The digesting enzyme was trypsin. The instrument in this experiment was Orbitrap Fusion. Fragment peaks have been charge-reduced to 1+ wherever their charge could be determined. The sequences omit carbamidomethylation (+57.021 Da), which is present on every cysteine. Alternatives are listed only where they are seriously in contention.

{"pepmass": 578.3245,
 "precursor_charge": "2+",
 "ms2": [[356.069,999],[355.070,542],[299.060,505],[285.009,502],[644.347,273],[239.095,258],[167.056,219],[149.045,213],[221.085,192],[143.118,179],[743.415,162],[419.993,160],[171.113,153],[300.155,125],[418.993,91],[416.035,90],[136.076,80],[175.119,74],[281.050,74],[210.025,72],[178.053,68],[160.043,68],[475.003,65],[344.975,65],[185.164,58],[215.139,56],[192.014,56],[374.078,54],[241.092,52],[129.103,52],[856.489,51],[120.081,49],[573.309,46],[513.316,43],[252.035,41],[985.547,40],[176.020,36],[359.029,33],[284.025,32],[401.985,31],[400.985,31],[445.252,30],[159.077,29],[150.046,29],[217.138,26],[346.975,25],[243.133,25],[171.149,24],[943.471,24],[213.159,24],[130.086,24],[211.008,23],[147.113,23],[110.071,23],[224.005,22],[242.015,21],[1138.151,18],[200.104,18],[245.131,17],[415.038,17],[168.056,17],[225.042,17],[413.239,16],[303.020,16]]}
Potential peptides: {"GIELVAQAQAR": "probable, 90%"}
Calculated mass: 1154.6408 Da
Intensity explained: 17%
Backbone bonds with an ion: 7 of 10
Precursor neutral mass: 1154.634 Da
Peak identities:
175.119,y1
445.252,y4
573.309,y5
644.347,y6
743.415,y7
985.547,y9
171.113,b2
300.155,b3
413.239,b4
143.118,a2